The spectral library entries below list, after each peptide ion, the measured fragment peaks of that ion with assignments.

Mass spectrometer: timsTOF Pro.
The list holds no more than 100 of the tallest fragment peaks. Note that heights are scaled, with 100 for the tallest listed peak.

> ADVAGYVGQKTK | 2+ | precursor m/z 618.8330
215.099,6
240.128,6
248.158,5 y2
257.157,8
279.144,5
285.155,10 int. VGQ
286.139,57 b3
287.132,6
292.124,6
298.146,6
311.167,12
315.135,7
320.161,4 int. GYV
337.189,6
343.158,9
354.175,15
358.247,5 y3-H2O
363.200,7
369.177,10
373.172,4
376.255,34 y3
379.160,6
386.200,16
397.182,6
404.183,21
406.172,7
414.193,12 b5
414.254,6
415.203,11
420.226,5
433.190,7
441.245,10
455.235,5
460.213,7
469.296,5
475.213,7
476.270,21 y9^2+
476.766,6
477.246,5
478.194,5
486.301,5 y4-H2O
500.283,5
505.239,4
506.219,18
506.237,8
510.269,8
511.306,8
514.298,6
514.309,5
514.790,5
525.801,36 y10^2+
532.244,6
534.229,4
543.324,6 y5-H2O
546.790,5
549.262,6
551.263,6
559.252,6 b6-H2O
560.248,4
561.335,100 y5
561.353,8
562.317,5
572.211,5
577.263,19 b6
577.326,5
583.316,25 y11^2+
583.829,7
588.809,5
605.292,10
609.832,16 prec-H2O^2+
612.320,7
632.343,5
648.338,10 a7
657.332,7
659.339,6
660.406,58 y6
676.336,9 b7
695.387,6
698.357,6
705.370,4
734.382,7
785.400,5
805.418,4
823.466,28 y7
824.458,10
848.428,7
863.458,6 y8-NH3
863.476,5
880.490,65 y8
881.482,28
883.470,5
894.092,6
923.507,5
934.492,5 y9-NH3
935.496,7
951.523,39 y9
952.506,5
953.534,5
1051.597,9
1166.634,6
P(correct): 99%

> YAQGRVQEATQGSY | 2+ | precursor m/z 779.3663
230.113,33
266.112,28
269.114,22 y2
273.121,18
287.132,21 int. TQG
308.121,31 y3-H2O
333.084,26
374.167,29 int. TQGS
381.669,20
383.156,25
384.677,32
385.207,34
400.140,18
436.182,100 y4-H2O
436.214,19
454.194,71 y4
455.190,40
466.729,30 b8^2+
486.228,21
502.752,42
506.578,22
510.184,24
510.224,19
511.747,20
515.735,34
523.226,18
544.244,20
544.270,61 b10-NH3^2+
545.208,22
552.280,28
555.235,33 y5
555.276,22
566.771,19
569.318,30
572.278,19
572.763,21
577.280,21
579.271,24
580.775,78
587.582,21
589.293,18 y11-H2O^2+
594.713,26
610.657,18
611.966,19
613.102,26
617.806,23
623.309,18
626.272,48 y6
631.324,27
635.971,25
636.263,40
643.202,19
643.325,32
645.315,85 b12^2+
647.644,31
648.356,31
648.596,22
653.812,20 y12-NH3^2+
662.817,24
663.137,32
665.833,32
674.311,37
675.350,75 b6
677.078,20
679.825,39 b13-H2O^2+
681.594,24
682.144,22
682.349,20
686.990,26
687.843,28
688.828,26 b13^2+
689.302,20
689.330,27 y13-NH3^2+
689.344,27
703.269,20
708.762,20
713.003,30
718.684,23
740.247,20
740.786,26
749.797,27
755.102,28
756.778,18
758.348,25
759.283,19
763.360,20
770.863,98 prec-NH3^2+
771.740,31
771.778,30
773.059,22
776.115,38
781.047,22
783.033,30
803.413,41 b7
816.370,22
890.197,21
923.326,20
933.462,19
1003.494,46 b9
1104.542,29 b10
P(correct): 99%

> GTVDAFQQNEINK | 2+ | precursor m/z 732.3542
227.122,15
240.136,21 b3-H2O
261.124,30
261.155,72 y2
286.138,13 int. VDA
309.161,18
311.135,17
327.126,30
330.155,17
345.137,29
351.199,13
356.161,21
366.146,15
368.151,16
373.173,34 b4
375.242,19
377.238,13
416.214,18 a5
420.210,14
426.194,34 b5-H2O
429.233,17
443.237,24
444.208,100 b5
471.726,15
474.744,13
475.220,19
480.230,14
484.216,19
485.267,20 y4-H2O
500.768,13
502.256,19
503.280,28 y4
552.300,14
560.289,13
563.253,15
563.279,33 a6
565.746,13
566.311,15
570.296,15
572.245,18
573.265,34 b6-H2O
590.256,25
591.269,31 b6
592.734,18
596.270,16
597.367,15
602.263,17
602.798,15
603.793,13 y10^2+
617.323,39 y5
618.786,13
620.331,14
623.281,15
625.821,21
631.794,13
647.808,14
653.325,27 y11^2+
653.362,13
673.302,14
678.329,18
685.362,19
692.333,15
694.333,24
695.230,13
701.358,13
704.836,15
707.374,16
714.701,13
714.836,17
719.348,23 b7
722.826,20
723.357,37 prec-H2O^2+
725.384,20
728.364,28 y6-NH3
728.582,15
728.620,17
728.777,23
728.985,18
729.341,22
729.586,28
734.345,24
734.395,19
734.856,29
739.158,14
744.395,20
745.384,42 y6
746.441,14
800.388,15
856.409,21 y7-NH3
861.760,13
873.439,31 y7
874.440,38
874.466,15
937.467,21
944.262,19
952.957,15
1020.511,26 y8
1091.547,25 y9
1220.511,13
1226.504,29
P(correct): 90%

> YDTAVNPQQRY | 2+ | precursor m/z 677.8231
234.146,7
240.097,6
251.101,10 a2
258.143,7
279.093,23 b2
287.167,6
332.102,6
338.181,15 y2
347.156,6
348.111,6
355.120,8
362.136,26 b3-H2O
375.689,8
380.143,21 b3
386.200,7 int. TAVN
387.192,12
405.179,7
407.155,7
423.187,8 a4
433.168,39 b4-H2O
434.136,6
448.742,7
451.177,30 b4
451.194,6
452.728,6 y7^2+
455.245,6
464.225,6
466.243,6 y3
474.258,6
483.184,10
499.268,6
516.938,7
522.255,27 a5
526.209,7
532.231,16 b5-H2O
538.775,6 y9^2+
539.279,10
550.250,20 b5
552.038,8
557.641,6
564.159,7
567.268,6
569.096,6
577.784,9
578.298,7
584.307,6
587.285,9 b10^2+
587.803,6
589.320,6
590.174,6
594.301,6 y4
594.698,7
597.786,8
598.255,8
617.833,6
625.313,7
625.896,8
626.230,6
632.817,7
642.327,6
647.263,11 b6-NH3
647.920,7
649.292,6
660.304,14
660.663,7
660.788,7
663.315,6
665.307,7
672.836,11
673.020,6
673.037,7
675.301,8
675.925,7
679.541,6
680.844,6
682.686,8
684.107,9
691.352,100 y5
715.298,6
719.843,6
739.645,7
743.632,8
745.381,10
747.364,7
747.377,6
754.852,12
755.102,8
790.145,6
790.396,7
805.394,78 y6
817.368,7
844.082,7
882.097,6
893.449,6
904.458,34 y7
905.477,9
942.496,6
976.503,9
986.523,6
1076.552,6 y9
P(correct): 99%

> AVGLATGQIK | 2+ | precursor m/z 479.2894
187.098,7
211.159,8
228.134,4 b3
246.182,5
260.197,7 y2
271.180,4
288.204,4
295.172,4
306.174,4
313.188,4
313.222,7
315.126,5
336.393,3
340.161,6
341.211,7
341.698,6
343.199,10 int. GLAT
347.060,5
357.210,7 y7-NH3^2+
357.718,4
358.092,6
358.171,10 int. ATGQ
360.197,6
370.240,4
373.218,4
376.180,6
391.165,7
392.876,4
393.661,7
394.241,5 y8^2+
399.782,7
401.288,4
415.098,3
418.247,4
428.251,3 y4-NH3
429.272,5
430.246,5
436.775,3
439.241,12
442.682,6
445.277,24 y4
448.762,4
455.761,4
471.261,8
474.248,4
483.257,3
490.781,4
494.756,8
500.279,7
502.295,4
504.240,4
508.284,3
510.266,4
512.268,7
513.187,4
513.305,6 b6
518.200,3
526.307,5
528.273,7
540.786,3
546.305,4
546.326,35 y5
547.316,5
547.352,6
548.809,5
559.802,7
562.288,6
572.335,4
578.334,4
594.368,6
599.349,5 y6-H2O
599.370,11
600.334,8 y6-NH3
613.354,5
614.363,5
617.362,46 y6
618.357,13
618.376,6
619.369,5
625.326,5
633.331,4
634.359,3
642.359,7
657.311,3
664.355,5
670.390,4
694.393,4
705.228,4
706.388,7
712.435,3 y7-H2O
731.445,8
736.405,4
751.437,3
752.437,5
765.329,4
787.460,100 y8
796.933,4
814.477,4
828.435,4
882.508,3
P(correct): 99%